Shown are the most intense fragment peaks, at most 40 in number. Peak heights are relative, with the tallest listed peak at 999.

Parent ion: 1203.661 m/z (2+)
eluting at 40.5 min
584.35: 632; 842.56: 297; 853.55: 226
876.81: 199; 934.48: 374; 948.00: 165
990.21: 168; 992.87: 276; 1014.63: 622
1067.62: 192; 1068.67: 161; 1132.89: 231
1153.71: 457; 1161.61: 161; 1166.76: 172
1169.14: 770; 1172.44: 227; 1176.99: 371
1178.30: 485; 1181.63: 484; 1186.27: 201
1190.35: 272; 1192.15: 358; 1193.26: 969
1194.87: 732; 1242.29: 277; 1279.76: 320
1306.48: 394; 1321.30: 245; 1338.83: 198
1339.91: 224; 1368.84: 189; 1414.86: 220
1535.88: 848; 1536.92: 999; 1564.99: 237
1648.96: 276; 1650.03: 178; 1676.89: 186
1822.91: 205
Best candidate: DEAITEVLPVVLITAEEPGIAAR (prob. 0.90)
Modifications: none; Formula: C107H180N26O36; Calculated monoisotopic mass: 2405.3054 Da; Bond coverage: 8 of 22; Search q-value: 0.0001; From protein: Stage 0 sporulation protein A homolog (B2M23_10180, A0AAC9QU74); Location: 71-93; Protein's organism: Eubacterium limosum
Peak annotations:
584.35: 632 y6; 842.56: 297 y8; 853.55: 226 b8-H2O
876.81: 199 unknown; 934.48: 374 unknown; 948.00: 165 unknown
990.21: 168 unknown; 992.87: 276 unknown; 1014.63: 622 y10
1067.62: 192 b10; 1068.67: 161 b10 M+1; 1132.89: 231 unknown
1153.71: 457 unknown; 1161.61: 161 unknown; 1166.76: 172 b11
1169.14: 770 unknown; 1172.44: 227 unknown; 1176.99: 371 unknown
1178.30: 485 unknown; 1181.63: 484 unknown; 1186.27: 201 unknown
1190.35: 272 unknown; 1192.15: 358 unknown; 1193.26: 969 unknown
1194.87: 732 precursor-H2O²⁺; 1242.29: 277 unknown; 1279.76: 320 b12
1306.48: 394 unknown; 1321.30: 245 unknown; 1338.83: 198 unknown
1339.91: 224 y13; 1368.84: 189 unknown; 1414.86: 220 unknown
1535.88: 848 y15; 1536.92: 999 unknown; 1564.99: 237 b15
1648.96: 276 y16; 1650.03: 178 y16 M+1; 1676.89: 186 unknown
1822.91: 205 b17

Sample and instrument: The sample comes from Eubacterium limosum. The sample: strain: ATCC 8486; genome: CP019962.1; material: cells; treatment: gamma-butyrobetaine as growth substrate; dose: 50 mM; medium: defined anaerobic low salt medium. The protein sample was treated with trypsin for digestion. Data were collected on Orbitrap Fusion. Fragment m/z values are accurate only to about 0.5.